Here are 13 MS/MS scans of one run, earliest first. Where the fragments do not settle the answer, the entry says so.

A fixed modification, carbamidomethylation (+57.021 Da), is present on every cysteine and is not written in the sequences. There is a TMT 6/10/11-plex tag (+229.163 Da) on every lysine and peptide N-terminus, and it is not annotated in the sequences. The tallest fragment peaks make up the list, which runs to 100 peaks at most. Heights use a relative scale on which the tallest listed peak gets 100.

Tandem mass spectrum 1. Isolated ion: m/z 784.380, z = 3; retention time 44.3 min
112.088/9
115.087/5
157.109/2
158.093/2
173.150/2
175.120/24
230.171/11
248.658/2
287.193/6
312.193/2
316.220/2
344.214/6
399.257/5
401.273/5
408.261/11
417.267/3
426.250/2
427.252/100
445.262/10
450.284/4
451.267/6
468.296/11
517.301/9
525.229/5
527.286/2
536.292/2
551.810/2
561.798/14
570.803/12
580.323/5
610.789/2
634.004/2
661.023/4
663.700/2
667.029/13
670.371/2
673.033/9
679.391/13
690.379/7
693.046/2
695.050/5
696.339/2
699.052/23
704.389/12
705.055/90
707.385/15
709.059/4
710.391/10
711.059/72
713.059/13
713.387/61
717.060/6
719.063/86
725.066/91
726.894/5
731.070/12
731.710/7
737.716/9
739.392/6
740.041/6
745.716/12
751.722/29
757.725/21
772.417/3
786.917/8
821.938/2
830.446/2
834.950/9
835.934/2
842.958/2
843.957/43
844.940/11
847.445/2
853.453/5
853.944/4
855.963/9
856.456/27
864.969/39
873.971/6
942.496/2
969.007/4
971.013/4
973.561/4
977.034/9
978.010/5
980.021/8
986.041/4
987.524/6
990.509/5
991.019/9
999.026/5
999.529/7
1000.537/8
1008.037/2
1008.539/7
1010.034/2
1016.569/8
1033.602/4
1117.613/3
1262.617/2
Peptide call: GGT(+79.97)PAGSTRGS(+79.97)PTRPNPPVR (good, 95%)
Marked peaks: 112.088 is immonium R-NH3 | 157.109 is y1-H2O | 158.093 is y1-NH3 | 175.120 is y1 | 230.171 is cleaved tag | 287.193 is b1 | 316.220 is a2 | 344.214 is b2 | 427.252 is b3-H3PO4 | 450.284 is y4-H2O | 451.267 is y4-NH3 | 468.296 is y4 | 517.301 is y9^2 | 525.229 is b3 | 527.286 is b10-H3PO4^2 | 551.810 is y10-H3PO4^2 | 580.323 is y11-H3PO4^2 | 610.789 is b11-H3PO4^2 | 679.391 is y6 | 739.392 is b7-H3PO4 | 751.722 is precursor-H3PO4^3 | 864.969 is y17-H3PO4^2 | 1016.569 is y9-NH3 | 1033.602 is y9

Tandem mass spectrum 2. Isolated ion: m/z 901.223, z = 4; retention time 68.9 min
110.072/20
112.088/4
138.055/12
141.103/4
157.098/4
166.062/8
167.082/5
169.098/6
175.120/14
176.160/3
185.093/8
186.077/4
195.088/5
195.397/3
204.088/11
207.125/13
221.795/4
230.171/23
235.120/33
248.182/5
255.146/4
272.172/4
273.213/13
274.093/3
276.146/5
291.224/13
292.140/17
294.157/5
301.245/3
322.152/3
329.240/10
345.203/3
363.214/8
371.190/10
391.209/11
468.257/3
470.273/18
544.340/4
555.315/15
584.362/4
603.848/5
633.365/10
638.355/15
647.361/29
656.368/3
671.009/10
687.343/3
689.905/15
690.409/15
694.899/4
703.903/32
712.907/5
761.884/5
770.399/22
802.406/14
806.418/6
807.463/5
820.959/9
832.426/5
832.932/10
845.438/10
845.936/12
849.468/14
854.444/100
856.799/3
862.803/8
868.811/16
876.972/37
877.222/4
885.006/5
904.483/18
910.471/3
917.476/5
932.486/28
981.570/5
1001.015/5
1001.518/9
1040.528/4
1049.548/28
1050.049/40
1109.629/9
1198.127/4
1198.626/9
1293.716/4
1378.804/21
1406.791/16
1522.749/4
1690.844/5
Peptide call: ASRPLS(+79.97)ASQPSLPHGVPAPSPAASARPASSSTPR (tentative, 60%); else ASRPLSAS(+79.97)QPSLPHGVPAPSPAASARPASSSTPR (speculative, 30%); else another sequence or form (speculative, 10%)
The peaks do not settle the modification site.
Marked peaks, taking the likeliest candidate: 110.072 is immonium H | 112.088 is immonium R-NH3 | 141.103 is internal-PA-CO | 157.098 is internal-GV | 167.082 is internal-PS-H2O | 169.098 is internal-PA | 175.120 is y1 | 185.093 is internal-PS | 195.088 is internal-HG | 207.125 is internal-PH-CO | 230.171 is cleaved tag | 235.120 is internal-PH | 255.146 is y2-NH3 | 272.172 is y2 | 273.213 is a1 | 292.140 is internal-PHG | 294.157 is internal-HGV | 391.209 is internal-PHGV | 544.340 is b3 | 555.315 is b9-H3PO4^2 | 603.848 is b10-H3PO4^2 | 647.361 is b11-H3PO4^2 | 687.343 is y7-H2O | 703.903 is b12-H3PO4^2 | 761.884 is y16-NH3^2 | 770.399 is y16^2 | 802.406 is y8 | 820.959 is b14-H3PO4^2 | 845.438 is y18-H2O^2 | 845.936 is y18-NH3^2 | 849.468 is b15-H3PO4^2 | 854.444 is y18^2 | 932.486 is y20^2 | 981.570 is b8-H3PO4 | 1001.015 is y21^2 | 1001.518 is y21^2 isotope | 1040.528 is y22-H2O^2 | 1049.548 is y22^2 | 1050.049 is y22^2 isotope | 1109.629 is b9-H3PO4 | 1198.127 is y25^2 | 1198.626 is y25^2 isotope | 1293.716 is b11-H3PO4 | 1406.791 is b12-H3PO4 | 1522.749 is y16-NH3 | 1690.844 is y18-NH3

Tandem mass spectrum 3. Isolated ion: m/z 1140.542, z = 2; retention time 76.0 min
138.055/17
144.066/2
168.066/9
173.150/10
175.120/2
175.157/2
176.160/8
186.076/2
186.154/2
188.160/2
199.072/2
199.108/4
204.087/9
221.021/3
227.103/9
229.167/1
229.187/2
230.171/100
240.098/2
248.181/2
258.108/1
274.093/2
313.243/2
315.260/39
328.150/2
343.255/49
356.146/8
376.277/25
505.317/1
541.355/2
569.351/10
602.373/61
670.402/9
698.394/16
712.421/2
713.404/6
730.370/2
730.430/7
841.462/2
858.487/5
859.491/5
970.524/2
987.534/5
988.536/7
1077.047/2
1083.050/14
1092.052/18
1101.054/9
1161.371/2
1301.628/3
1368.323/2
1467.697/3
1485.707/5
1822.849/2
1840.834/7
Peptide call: LPEEPS(+79.97)SEDEQQPEK (tentative, 50%); else LPEEPSS(+79.97)EDEQQPEK (tentative, 50%)
The peaks do not settle the modification site.
Marked peaks, taking the likeliest candidate: 199.108 is internal-PE-CO | 227.103 is internal-PE | 230.171 is cleaved tag | 240.098 is internal-EQ-H2O | 258.108 is internal-EQ | 315.260 is a1 | 343.255 is b1 | 356.146 is internal-PEE | 376.277 is y1 | 505.317 is y2 | 541.355 is a3 | 569.351 is b3 | 602.373 is y3 | 670.402 is a4 | 698.394 is b4 | 712.421 is y4-H2O | 713.404 is y4-NH3 | 730.430 is y4 | 841.462 is y5-NH3 | 858.487 is y5 | 987.534 is y6

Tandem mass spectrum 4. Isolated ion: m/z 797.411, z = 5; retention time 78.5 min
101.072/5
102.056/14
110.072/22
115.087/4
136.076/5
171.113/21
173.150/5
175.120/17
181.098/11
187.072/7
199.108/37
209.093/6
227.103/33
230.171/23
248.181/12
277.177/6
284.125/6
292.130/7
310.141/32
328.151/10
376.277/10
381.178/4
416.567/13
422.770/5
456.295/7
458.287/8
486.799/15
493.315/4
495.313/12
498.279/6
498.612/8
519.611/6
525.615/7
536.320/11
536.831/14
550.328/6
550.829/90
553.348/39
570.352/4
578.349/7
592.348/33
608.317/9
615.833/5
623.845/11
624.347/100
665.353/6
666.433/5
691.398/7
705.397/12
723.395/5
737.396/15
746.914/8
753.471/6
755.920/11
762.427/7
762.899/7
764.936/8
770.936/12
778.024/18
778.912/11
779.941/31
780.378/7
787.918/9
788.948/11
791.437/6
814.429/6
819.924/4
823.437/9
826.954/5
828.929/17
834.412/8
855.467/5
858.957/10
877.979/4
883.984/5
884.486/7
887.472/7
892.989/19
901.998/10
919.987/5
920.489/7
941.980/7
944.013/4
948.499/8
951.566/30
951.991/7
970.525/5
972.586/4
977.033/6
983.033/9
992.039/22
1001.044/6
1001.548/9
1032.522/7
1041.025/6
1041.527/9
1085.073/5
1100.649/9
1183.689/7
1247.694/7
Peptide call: KEQAGQM(+15.99)PETAAGEPTPEPPRTSS(+79.97)PTSLPPLAR (fair, 75%); else KEQAGQM(+15.99)PETAAGEPTPEPPRTS(+79.97)SPTSLPPLAR (speculative, 15%); else KEQAGQM(+15.99)PETAAGEPTPEPPRT(+79.97)SSPTSLPPLAR (speculative, 5%)
The peaks do not settle the modification site.
Marked peaks, taking the likeliest candidate: 101.072 is immonium Q | 102.056 is immonium E | 171.113 is internal-PT-CO | 175.120 is y1 | 181.098 is internal-PT-H2O | 187.072 is internal-GE | 199.108 is internal-PT | 209.093 is internal-PE-H2O | 227.103 is internal-PE | 230.171 is cleaved tag | 277.177 is y5^2 | 284.125 is internal-GEP | 310.141 is internal-PET-H2O | 328.151 is internal-PET | 422.770 is b3^2 | 456.295 is y4 | 458.287 is b4^2 | 486.799 is b5^2 | 536.320 is y5-NH3 | 550.829 is b6^2 | 553.348 is y5 | 615.833 is b7-NH3^2 | 624.347 is b7^2 | 666.433 is y6 | 737.396 is b9^2 | 753.471 is y7 | 778.912 is b10-H2O^2 | 779.941 is y15-H3PO4^2 | 787.918 is b10^2 | 814.429 is b11-H2O^2 | 819.924 is y15-H2O^2 | 823.437 is b11^2 | 828.929 is y15^2 | 858.957 is b12^2 | 887.472 is b13^2 | 892.989 is y17-H3PO4^2 | 941.980 is y17^2 | 951.566 is y9 | 951.991 is b14^2 | 972.586 is b5 | 992.039 is y19-H3PO4^2 | 1032.522 is y19-NH3^2 | 1041.025 is y19^2 | 1041.527 is y19^2 isotope | 1085.073 is y21-H3PO4^2 | 1100.649 is b6 | 1183.689 is b7-CH4SO | 1247.694 is b7

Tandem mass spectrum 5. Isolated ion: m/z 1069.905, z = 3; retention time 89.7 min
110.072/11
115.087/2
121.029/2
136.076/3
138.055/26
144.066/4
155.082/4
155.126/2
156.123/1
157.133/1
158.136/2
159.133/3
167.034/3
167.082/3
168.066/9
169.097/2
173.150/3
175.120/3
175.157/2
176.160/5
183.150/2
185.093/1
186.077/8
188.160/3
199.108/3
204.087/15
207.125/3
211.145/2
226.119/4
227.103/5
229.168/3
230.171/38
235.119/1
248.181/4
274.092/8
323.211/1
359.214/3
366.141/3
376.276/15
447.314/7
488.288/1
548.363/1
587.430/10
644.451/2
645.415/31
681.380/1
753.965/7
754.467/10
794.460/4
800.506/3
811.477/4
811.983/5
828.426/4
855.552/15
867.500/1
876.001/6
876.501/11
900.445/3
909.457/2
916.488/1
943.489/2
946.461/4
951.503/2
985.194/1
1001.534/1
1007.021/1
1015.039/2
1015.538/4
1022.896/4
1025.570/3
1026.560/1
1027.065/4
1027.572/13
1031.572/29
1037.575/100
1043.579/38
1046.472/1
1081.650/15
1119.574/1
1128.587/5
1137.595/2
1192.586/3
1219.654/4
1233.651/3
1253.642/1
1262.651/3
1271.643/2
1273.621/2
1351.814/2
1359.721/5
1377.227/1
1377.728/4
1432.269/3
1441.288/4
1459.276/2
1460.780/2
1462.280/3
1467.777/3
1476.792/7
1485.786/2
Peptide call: KGS(+79.97)SEESVDEDRGLVPEPLPTAK (tentative, 50%); else KGSS(+79.97)EESVDEDRGLVPEPLPTAK (tentative, 40%); else KGSSEES(+79.97)VDEDRGLVPEPLPTAK (speculative, 10%)
The peaks do not settle the modification site.
Marked peaks, taking the likeliest candidate: 230.171 is cleaved tag | 323.211 is y4^2 | 376.276 is y1 | 447.314 is y2 | 548.363 is y3 | 587.430 is b1 | 644.451 is b2 | 645.415 is y4 | 753.965 is y12^2 | 754.467 is y12^2 isotope | 800.506 is b4-H3PO4 | 811.477 is y13^2 | 811.983 is y13^2 isotope | 855.552 is y6 | 876.001 is y14^2 | 876.501 is y14^2 isotope | 1015.039 is b15-H3PO4^2 | 1015.538 is b15-H3PO4^2 isotope | 1026.560 is y17^2 | 1081.650 is y8 | 1273.621 is b19-NH3^2 | 1359.721 is b9-H3PO4

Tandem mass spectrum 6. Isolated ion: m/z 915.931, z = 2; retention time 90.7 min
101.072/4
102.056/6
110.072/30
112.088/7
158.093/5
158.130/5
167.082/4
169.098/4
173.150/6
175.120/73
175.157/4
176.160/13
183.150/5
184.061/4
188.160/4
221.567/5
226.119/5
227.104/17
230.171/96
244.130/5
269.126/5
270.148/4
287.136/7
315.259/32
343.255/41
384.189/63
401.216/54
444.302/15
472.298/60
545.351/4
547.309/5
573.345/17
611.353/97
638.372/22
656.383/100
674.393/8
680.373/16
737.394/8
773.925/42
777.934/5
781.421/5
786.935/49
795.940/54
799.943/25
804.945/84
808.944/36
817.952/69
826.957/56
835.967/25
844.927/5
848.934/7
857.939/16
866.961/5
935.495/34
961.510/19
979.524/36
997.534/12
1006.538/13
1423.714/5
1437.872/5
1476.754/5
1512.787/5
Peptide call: LETT(+79.97)PTTS(+79.97)PLPER (good, 95%)
Marked peaks: 102.056 is immonium E | 112.088 is immonium R-NH3 | 158.093 is y1-NH3 | 175.120 is y1 | 227.104 is internal-PE | 230.171 is cleaved tag | 287.136 is y2-NH3 | 315.259 is a1 | 343.255 is b1 | 384.189 is y3-NH3 | 401.216 is y3 | 444.302 is a2 | 472.298 is b2 | 545.351 is a3 | 573.345 is b3 | 611.353 is y5 | 656.383 is b4-H3PO4 | 680.373 is y6-H3PO4 | 781.421 is y7-H3PO4 | 979.524 is y9-H3PO4

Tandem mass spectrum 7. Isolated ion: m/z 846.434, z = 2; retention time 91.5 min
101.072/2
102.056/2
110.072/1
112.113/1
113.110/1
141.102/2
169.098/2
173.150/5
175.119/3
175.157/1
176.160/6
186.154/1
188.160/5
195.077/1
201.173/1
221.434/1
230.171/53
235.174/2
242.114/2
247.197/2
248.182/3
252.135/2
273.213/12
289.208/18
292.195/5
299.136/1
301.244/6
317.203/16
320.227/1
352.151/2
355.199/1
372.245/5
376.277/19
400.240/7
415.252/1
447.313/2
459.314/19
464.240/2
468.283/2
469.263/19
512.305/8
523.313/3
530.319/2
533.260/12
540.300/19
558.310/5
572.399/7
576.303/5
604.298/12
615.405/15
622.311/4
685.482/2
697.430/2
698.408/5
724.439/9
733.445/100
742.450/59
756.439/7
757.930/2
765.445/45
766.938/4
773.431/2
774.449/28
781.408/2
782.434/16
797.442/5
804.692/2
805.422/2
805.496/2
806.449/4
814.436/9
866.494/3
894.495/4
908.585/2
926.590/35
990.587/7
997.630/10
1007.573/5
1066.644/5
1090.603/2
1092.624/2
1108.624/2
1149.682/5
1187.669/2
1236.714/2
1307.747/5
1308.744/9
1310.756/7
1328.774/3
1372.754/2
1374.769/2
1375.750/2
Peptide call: SM(+15.99)S(+79.97)APGSLLM(+15.99)K (good, 85%); else another sequence or form (speculative, 15%)
Marked peaks: 230.171 is cleaved tag | 289.208 is a1 | 317.203 is b1 | 376.277 is y1 | 400.240 is b2-CH4SO | 459.314 is y2-CH4SO | 464.240 is b2 | 523.313 is y2 | 533.260 is b3-H3PO4 | 572.399 is y3-CH4SO | 604.298 is b4-H3PO4 | 685.482 is y4-CH4SO | 797.442 is precursor-H3PO4^2 | 814.436 is precursor-CH4SO^2 | 926.590 is y7-CH4SO | 990.587 is y7 | 997.630 is y8-CH4SO

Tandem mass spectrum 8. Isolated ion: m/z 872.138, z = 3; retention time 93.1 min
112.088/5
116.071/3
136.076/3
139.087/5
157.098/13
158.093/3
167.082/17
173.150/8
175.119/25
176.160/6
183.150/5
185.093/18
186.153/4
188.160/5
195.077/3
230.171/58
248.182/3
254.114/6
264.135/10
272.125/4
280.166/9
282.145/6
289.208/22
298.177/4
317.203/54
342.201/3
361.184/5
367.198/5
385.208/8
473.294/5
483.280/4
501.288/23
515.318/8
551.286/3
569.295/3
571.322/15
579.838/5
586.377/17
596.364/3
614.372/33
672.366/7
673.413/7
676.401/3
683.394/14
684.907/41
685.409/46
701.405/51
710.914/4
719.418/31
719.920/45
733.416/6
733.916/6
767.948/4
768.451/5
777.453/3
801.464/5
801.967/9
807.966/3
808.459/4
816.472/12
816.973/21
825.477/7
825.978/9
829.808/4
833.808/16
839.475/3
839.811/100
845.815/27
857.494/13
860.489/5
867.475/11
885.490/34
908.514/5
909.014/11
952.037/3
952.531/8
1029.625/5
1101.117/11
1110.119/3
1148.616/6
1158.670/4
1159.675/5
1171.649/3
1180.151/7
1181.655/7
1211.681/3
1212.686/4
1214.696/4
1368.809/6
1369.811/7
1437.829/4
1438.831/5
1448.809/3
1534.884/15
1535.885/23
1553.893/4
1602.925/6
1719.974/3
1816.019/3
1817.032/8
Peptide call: SPSLSPSPPS(+79.97)PIEKTPLGER (firm, 99%)
Marked peaks: 112.088 is immonium R-NH3 | 157.098 is internal-PS-CO | 158.093 is y1-NH3 | 167.082 is internal-PS-H2O | 175.119 is y1 | 185.093 is internal-PS | 230.171 is cleaved tag | 254.114 is internal-SPS-H2O | 264.135 is internal-PSP-H2O | 272.125 is internal-SPS | 280.166 is internal-PSL-H2O | 282.145 is internal-PSP | 289.208 is a1 | 298.177 is internal-PSL | 317.203 is b1 | 361.184 is y3 | 385.208 is internal-PSLS | 473.294 is a3 | 483.280 is b3-H2O | 501.288 is b3 | 515.318 is y7^2 | 569.295 is internal-PSLSPS | 571.322 is y5 | 579.838 is y8^2 | 586.377 is a4 | 596.364 is b4-H2O | 614.372 is b4 | 672.366 is y6 | 673.413 is a5 | 683.394 is b5-H2O | 684.907 is y10^2 | 685.409 is internal-EKTP | 701.405 is b5 | 719.418 is y11-H3PO4^2 | 719.920 is y11-H3PO4^2 isotope | 767.948 is y12-H3PO4^2 | 768.451 is y12-H3PO4^2 isotope | 816.472 is y13-H3PO4^2 | 816.973 is y13-H3PO4^2 isotope | 839.475 is precursor-H3PO4^3 | 857.494 is a7 | 867.475 is b7-H2O | 885.490 is b7 | 908.514 is y15-H3PO4^2 | 909.014 is y15-H3PO4^2 isotope | 952.037 is y16-H3PO4^2 | 1029.625 is y7 | 1148.616 is b10-H3PO4 | 1158.670 is y8 | 1159.675 is y8 isotope | 1171.649 is b19-H3PO4^2 | 1368.809 is y10 | 1369.811 is y10 isotope | 1437.829 is y11-H3PO4 | 1438.831 is y11-H3PO4 isotope | 1534.884 is y12-H3PO4 | 1535.885 is y12-H3PO4 isotope | 1816.019 is y15-H3PO4

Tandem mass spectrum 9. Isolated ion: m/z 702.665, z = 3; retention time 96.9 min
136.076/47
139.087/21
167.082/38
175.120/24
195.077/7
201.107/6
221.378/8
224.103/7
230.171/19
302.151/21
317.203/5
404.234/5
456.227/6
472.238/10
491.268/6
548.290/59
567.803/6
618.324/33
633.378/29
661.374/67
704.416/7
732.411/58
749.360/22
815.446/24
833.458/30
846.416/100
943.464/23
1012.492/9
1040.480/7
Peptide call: SSSGLATYS(+79.97)PPMGAVSER (firm, 98%)
Marked peaks: 136.076 is immonium Y | 175.120 is y1 | 230.171 is cleaved tag | 317.203 is b1 | 404.234 is b2 | 456.227 is internal-PMGAV | 472.238 is y9^2 | 491.268 is b3 | 548.290 is b4 | 618.324 is y6 | 633.378 is a5 | 661.374 is b5 | 704.416 is a6 | 732.411 is b6 | 749.360 is y7 | 815.446 is b7-H2O | 833.458 is b7 | 846.416 is y8 | 943.464 is y9 | 1012.492 is y10-H3PO4

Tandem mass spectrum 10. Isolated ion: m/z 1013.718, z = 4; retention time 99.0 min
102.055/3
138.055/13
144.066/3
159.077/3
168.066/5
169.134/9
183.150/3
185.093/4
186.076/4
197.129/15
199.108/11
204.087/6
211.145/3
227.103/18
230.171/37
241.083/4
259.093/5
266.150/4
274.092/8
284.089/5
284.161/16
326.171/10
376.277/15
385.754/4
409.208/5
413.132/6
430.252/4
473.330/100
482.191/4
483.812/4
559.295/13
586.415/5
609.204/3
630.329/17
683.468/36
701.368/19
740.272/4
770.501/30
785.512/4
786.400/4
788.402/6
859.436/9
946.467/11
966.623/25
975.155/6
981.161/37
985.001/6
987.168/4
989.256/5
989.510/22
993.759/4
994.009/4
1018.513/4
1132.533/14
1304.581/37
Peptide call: AEEAASASADGDPSGEEEEPEVTSS(+79.97)DTGAPVSPLPK (speculative, 20%); else AEEAASASADGDPSGEEEEPEVTS(+79.97)SDTGAPVSPLPK (speculative, 20%); else AEEAASASADGDPSGEEEEPEVTSSDT(+79.97)GAPVSPLPK (speculative, 20%); else AEEAASASADGDPS(+79.97)GEEEEPEVTSSDTGAPVSPLPK (speculative, 15%); else another sequence or form (speculative, 25%)
The peaks do not settle the modification site.
Marked peaks, taking the likeliest candidate: 102.055 is immonium E | 159.077 is internal-AS | 169.134 is internal-PV-CO | 183.150 is internal-PL-CO | 185.093 is internal-PS | 197.129 is internal-PV | 199.108 is internal-EP-CO | 211.145 is internal-PL | 227.103 is internal-EP | 230.171 is cleaved tag | 241.083 is internal-EE-H2O | 259.093 is internal-EE | 266.150 is internal-PVS-H2O | 284.161 is internal-PVS | 326.171 is internal-PEV | 376.277 is y1 | 385.754 is y5^2 | 430.252 is b2 | 473.330 is y2 | 483.812 is y7^2 | 559.295 is b3 | 586.415 is y3 | 630.329 is b4 | 683.468 is y4 | 701.368 is b5 | 770.501 is y5 | 788.402 is b6 | 859.436 is b7 | 946.467 is b8 | 966.623 is y7 | 1132.533 is b10 | 1304.581 is b12

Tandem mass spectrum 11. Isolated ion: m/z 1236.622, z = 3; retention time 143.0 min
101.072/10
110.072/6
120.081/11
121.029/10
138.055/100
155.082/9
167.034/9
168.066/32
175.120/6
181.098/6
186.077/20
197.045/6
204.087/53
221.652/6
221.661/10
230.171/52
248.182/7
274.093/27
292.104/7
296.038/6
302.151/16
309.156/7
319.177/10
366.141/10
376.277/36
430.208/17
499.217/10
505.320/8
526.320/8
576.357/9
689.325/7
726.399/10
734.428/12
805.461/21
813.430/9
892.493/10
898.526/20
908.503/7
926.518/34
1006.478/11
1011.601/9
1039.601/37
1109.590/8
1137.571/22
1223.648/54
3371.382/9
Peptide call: LGGS(+79.97)AESLIPGFQPTQGDAFTTPSFSAGTAEK (fair, 80%); else LGGSAES(+79.97)LIPGFQPTQGDAFTTPSFSAGTAEK (speculative, 10%)
The peaks do not settle the modification site.
Marked peaks, taking the likeliest candidate: 101.072 is immonium Q | 120.081 is immonium F | 230.171 is cleaved tag | 302.151 is internal-PGF | 376.277 is y1 | 430.208 is internal-PGFQ | 499.217 is internal-PTQGD | 505.320 is y2 | 526.320 is b4-H3PO4 | 576.357 is y3 | 726.399 is b6-H3PO4 | 734.428 is y5 | 805.461 is y6 | 813.430 is b7-H3PO4 | 892.493 is y7 | 926.518 is b8-H3PO4 | 1006.478 is b8-H2O | 1039.601 is b9-H3PO4 | 1109.590 is a9 | 1137.571 is b9 | 1223.648 is y10

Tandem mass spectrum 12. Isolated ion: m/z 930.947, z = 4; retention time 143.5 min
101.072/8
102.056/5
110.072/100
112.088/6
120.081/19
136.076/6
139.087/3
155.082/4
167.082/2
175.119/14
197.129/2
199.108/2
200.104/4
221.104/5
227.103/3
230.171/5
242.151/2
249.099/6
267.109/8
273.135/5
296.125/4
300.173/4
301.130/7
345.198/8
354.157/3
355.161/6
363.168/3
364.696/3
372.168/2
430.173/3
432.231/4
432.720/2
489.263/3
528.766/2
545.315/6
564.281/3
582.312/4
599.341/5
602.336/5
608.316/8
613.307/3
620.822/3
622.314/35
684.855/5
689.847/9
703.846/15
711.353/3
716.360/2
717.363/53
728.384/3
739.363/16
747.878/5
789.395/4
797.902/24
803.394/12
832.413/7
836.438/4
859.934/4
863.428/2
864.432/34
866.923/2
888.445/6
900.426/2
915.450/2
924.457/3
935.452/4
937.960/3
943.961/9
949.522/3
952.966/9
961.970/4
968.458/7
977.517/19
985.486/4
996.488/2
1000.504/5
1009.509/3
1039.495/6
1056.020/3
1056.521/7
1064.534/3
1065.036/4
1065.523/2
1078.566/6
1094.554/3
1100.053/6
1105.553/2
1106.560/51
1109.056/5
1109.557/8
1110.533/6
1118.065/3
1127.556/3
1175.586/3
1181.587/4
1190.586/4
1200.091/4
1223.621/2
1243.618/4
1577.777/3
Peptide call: DSLGDFIEHYAQLGPSS(+79.97)PEQLAAGAEEGGGPRR (firm, 98%)
Marked peaks: 101.072 is immonium Q | 102.056 is immonium E | 110.072 is immonium H | 112.088 is immonium R-NH3 | 120.081 is immonium F | 136.076 is immonium Y | 155.082 is internal-GP | 175.119 is y1 | 199.108 is internal-PE-CO | 200.104 is internal-AQ | 227.103 is internal-PE | 230.171 is cleaved tag | 242.151 is internal-QL | 249.099 is internal-EH-H2O | 267.109 is internal-EH | 273.135 is internal-HY-CO | 300.173 is y6^2 | 301.130 is internal-HY | 345.198 is b1 | 355.161 is internal-PEQ | 363.168 is internal-YAQ | 364.696 is y7^2 | 372.168 is internal-HYA | 430.173 is internal-EHY | 432.231 is b2 | 528.766 is y11^2 | 545.315 is b3 | 564.281 is y12^2 | 582.312 is y6-NH3 | 599.341 is y6 | 602.336 is b4 | 613.307 is b9-H2O^2 | 620.822 is y13^2 | 622.314 is b9^2 | 684.855 is y14^2 | 703.846 is b10^2 | 711.353 is y7-NH3 | 717.363 is b5 | 728.384 is y7 | 739.363 is b11^2 | 789.395 is y16-NH3^2 | 797.902 is y16^2 | 803.394 is b12^2 | 832.413 is y17-H3PO4^2 | 836.438 is a6 | 859.934 is b13^2 | 864.432 is b6 | 888.445 is b14^2 | 924.457 is y19-H3PO4^2 | 949.522 is a7 | 952.966 is y20-H3PO4^2 | 968.458 is y10-NH3 | 977.517 is b7 | 985.486 is y10 | 1009.509 is y21-H3PO4^2 | 1039.495 is y11-NH3 | 1056.521 is y11 | 1078.566 is a8 | 1106.560 is b8 | 1109.056 is y23-H3PO4^2 | 1109.557 is y12-H2O | 1110.533 is y12-NH3 | 1127.556 is y12 | 1190.586 is y24-H3PO4^2 | 1223.621 is y13-NH3 | 1243.618 is b9 | 1577.777 is y16-NH3

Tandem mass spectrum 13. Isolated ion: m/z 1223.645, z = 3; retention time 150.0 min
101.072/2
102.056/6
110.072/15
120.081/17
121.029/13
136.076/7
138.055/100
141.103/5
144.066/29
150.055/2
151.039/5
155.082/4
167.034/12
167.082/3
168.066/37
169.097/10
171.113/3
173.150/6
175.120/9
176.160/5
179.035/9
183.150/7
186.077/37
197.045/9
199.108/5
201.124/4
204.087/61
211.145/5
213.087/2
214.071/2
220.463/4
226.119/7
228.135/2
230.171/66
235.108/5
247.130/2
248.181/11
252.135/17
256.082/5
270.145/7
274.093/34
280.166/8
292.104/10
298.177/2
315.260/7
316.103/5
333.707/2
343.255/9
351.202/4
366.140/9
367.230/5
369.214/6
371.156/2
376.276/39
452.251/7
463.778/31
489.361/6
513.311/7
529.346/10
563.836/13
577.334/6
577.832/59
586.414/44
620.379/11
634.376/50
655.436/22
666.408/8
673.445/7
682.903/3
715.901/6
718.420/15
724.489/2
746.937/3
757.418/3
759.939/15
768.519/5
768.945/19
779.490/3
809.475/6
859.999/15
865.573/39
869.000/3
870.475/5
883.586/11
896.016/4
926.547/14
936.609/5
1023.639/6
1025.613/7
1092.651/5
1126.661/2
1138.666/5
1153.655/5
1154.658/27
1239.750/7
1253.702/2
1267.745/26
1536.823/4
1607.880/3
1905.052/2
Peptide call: HKSDVEIPATVTAFSFEDDSAPLS(+79.97)PLK (good, 95%)
Marked peaks: 102.056 is immonium E | 110.072 is immonium H | 120.081 is immonium F | 141.103 is internal-PA-CO | 169.097 is internal-PA | 183.150 is internal-IP-CO | 201.124 is internal-TV | 211.145 is internal-IP | 230.171 is cleaved tag | 235.108 is internal-FS | 252.135 is internal-PAT-H2O | 270.145 is internal-PAT | 367.230 is b1 | 369.214 is internal-PATV | 371.156 is internal-DSAP | 376.276 is y1 | 463.778 is b4^2 | 489.361 is y2 | 513.311 is b5^2 | 577.832 is b6^2 | 586.414 is y3 | 634.376 is b7^2 | 655.436 is y4-H3PO4 | 682.903 is b8^2 | 718.420 is b9^2 | 724.489 is b2 | 759.939 is b10-H2O^2 | 768.519 is y5-H3PO4 | 768.945 is b10^2 | 809.475 is b11-H2O^2 | 859.999 is b12-H2O^2 | 865.573 is y6-H3PO4 | 869.000 is b12^2 | 896.016 is b13-NH3^2 | 926.547 is b4 | 936.609 is y7-H3PO4 | 1023.639 is y8-H3PO4 | 1025.613 is b5 | 1126.661 is a6 | 1138.666 is y9-H3PO4 | 1154.658 is b6 | 1239.750 is a7 | 1253.702 is y10-H3PO4 | 1267.745 is b7

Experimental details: Sample organism: Mus musculus. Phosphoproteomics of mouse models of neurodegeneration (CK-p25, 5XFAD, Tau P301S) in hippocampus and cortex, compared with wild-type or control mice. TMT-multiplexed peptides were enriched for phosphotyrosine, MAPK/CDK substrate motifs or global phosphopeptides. Experimental condition: method: TMT labelled, phosphopeptide enrichment, LC-MS/MS. Peptides were generated by digestion with trypsin. Fragment ions were generated by HCD.